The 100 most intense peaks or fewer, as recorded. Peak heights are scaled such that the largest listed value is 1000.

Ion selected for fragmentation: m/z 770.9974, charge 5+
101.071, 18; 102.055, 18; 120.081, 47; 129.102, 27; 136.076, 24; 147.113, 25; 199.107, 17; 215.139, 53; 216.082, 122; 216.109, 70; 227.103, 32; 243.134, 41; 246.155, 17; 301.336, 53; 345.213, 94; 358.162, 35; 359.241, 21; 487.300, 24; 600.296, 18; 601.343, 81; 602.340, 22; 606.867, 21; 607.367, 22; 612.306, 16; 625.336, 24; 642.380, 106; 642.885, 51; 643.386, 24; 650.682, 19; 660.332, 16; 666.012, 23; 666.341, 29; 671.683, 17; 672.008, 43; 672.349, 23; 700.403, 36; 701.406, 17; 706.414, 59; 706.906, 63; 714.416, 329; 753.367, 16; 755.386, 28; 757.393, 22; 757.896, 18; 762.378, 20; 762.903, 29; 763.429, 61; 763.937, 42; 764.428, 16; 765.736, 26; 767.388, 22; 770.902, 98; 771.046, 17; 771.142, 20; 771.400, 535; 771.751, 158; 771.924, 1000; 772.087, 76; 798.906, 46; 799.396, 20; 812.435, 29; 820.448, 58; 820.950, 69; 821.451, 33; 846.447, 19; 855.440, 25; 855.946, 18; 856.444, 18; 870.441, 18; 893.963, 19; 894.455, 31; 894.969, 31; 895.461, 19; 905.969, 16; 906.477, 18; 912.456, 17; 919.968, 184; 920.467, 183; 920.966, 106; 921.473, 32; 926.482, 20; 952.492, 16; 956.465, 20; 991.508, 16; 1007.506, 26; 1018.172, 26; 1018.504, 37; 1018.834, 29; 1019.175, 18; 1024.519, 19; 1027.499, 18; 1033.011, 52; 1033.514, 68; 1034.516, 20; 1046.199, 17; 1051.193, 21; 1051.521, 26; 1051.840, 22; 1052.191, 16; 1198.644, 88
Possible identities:
1. LEDLEVIQHRFESLEPEM[Oxidation]NNQASRVAVVNQIAR - 0.99
Modified residues: oxidation on M18; Mass error: +1.9 ppm; Share of listed intensity explained: 36%; From protein: Spectrin beta chain, non-erythrocytic 1 (Sptbn1, Q62261); Taxon: Mus musculus; Neutral mass: 3849.951 Da; Order not shown by the fragments: L1-E2, L4-E5, V6-I7, Q8-E12, P16-E17, S23-A26, A32-R33
Peaks accounted for: 246.155 [y2] | 359.241 [y3] | 487.300 [y4] | 601.343 [y5] | 700.403 [y6] | 606.867 [y11++] | 642.380 [y12++] | 706.414 [y13++] | 763.429 [y14++] | 820.448 [y15++] | 893.963 [y16++] | 671.683 [y18+++] | 243.134 [b2] | 358.162 [b3] | 600.296 [b5] | 812.435 [b7] | 755.386 [b12++] | 798.906 [b13++] | 855.440 [b14++] | 919.968 [b15++] | 1033.011 [b17++] | 1018.172 [b26+++] | 1051.193 [b27+++] | 846.447 [b14-H2O++] | 1024.519 [b17-NH3++] | 215.139 [a2] | 767.388 [p-H2O^5] | 101.071 [imm Q] | 102.055 [imm E] | 120.081 [imm F] | 607.367 [y11++ iso1] | 642.885 [y12++ iso1] | 643.386 [y12++ iso2] | 701.406 [y6 iso1] | 763.937 [y14++ iso1] | 820.950 [y15++ iso1] | 821.451 [y15++ iso2] | 855.946 [b14++ iso1] | 856.444 [b14++ iso2] | 920.467 [b15++ iso1] | 920.966 [b15++ iso2] | 921.473 [b15++ iso3] | 1018.504 [b26+++ iso1] | 1018.834 [b26+++ iso2] | 1019.175 [b26+++ iso3] | 1033.514 [b17++ iso1] | 1051.521 [b27+++ iso1]

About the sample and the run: The sample material stems from Mus musculus. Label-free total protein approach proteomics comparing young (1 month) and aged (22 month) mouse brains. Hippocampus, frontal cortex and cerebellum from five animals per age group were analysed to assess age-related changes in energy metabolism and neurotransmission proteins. Sample details: strain: C57BL/10J; extract: SDS lysate, MED FASP LysC and trypsin digest. The protease here was trypsin. The peptide ions were fragmented by HCD; the mass spectrometer was Q Exactive HF.